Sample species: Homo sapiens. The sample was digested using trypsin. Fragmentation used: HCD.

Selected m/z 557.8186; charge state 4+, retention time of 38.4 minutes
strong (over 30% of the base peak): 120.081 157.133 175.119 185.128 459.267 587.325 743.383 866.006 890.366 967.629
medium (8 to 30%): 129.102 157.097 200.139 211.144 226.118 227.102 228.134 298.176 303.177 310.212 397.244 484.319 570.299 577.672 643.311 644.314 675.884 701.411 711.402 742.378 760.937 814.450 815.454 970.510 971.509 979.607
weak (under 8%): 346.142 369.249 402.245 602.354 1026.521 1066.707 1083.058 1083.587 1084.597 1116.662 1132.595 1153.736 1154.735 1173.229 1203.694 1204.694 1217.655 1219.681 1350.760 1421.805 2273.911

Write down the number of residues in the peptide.
It contains 20 residues.

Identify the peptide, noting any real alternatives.
LASPEPLVAFSHHVLDKLVR
Confidence: very high
Alternative assignments: n/a

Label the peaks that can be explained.
F immonium 120.08, a2 157.13, y1 175.12, b2 185.13, internal-PLV 310.21, y15+++ 577.67, y10++ 602.35, y11++ 675.88, y12++ 711.40, y13++ 760.94, y15++ 866.01, y8 979.61, y9 1116.66, y10 1203.69, y10 isotope 1204.69, y11 1350.76, y12 1421.81

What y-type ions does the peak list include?
y1, y8, y9, y10, y11, y12, y13 and y15.

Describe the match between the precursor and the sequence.
Using the theoretical m/z of 557.8192, one obtains an error of -1.1 ppm.